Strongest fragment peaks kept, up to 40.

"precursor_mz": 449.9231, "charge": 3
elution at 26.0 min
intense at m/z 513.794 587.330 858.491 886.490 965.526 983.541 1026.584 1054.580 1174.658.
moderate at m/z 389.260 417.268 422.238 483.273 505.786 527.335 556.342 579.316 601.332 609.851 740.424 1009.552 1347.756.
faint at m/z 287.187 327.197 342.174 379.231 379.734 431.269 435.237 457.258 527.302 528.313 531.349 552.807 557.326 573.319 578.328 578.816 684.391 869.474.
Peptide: RLFRPSEPAFK
Reliability: 0.99
Also possible: nothing close
Modifications: none; Explained intensity: 48%; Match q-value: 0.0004; Source protein: Riboflavin biosynthesis protein (CCNA_00740, A0A0H3C659); Organism: Caulobacter vibrioides; Order not shown by the fragments: R1-F3, P5-S6
Annotation:
| m/z | ion |
|---|---|
| 417.268 | b3 |
| 287.187 | b4(2+) |
| 379.231 | b6(2+) |
| 886.490 | b7 |
| 983.541 | b8 |
| 1054.580 | b9 |
| 601.332 | b10(2+) |
| 573.319 | y5-H2O |
| 457.258 | y8-H2O(2+) |
| 587.330 | y10-H2O(2+) |
| 556.342 | b4-NH3 |
| 327.197 | b5-NH3(2+) |
| 740.424 | b6-NH3 |
| 869.474 | b7-NH3 |
| 435.237 | b7-NH3(2+) |
| 965.526 | b8-H2O |
| 483.273 | b8-H2O(2+) |
| 389.260 | a3 |
| 1347.756 | parent |

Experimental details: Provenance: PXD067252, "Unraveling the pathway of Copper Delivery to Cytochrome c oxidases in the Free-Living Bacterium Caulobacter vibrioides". Taxon: Caulobacter vibrioides NA1000. Recorded for this sample: strain: NA1000; material: whole cells. Enzymatic digestion was performed using trypsin. Tandem mass spectra were obtained on timsTOF Pro.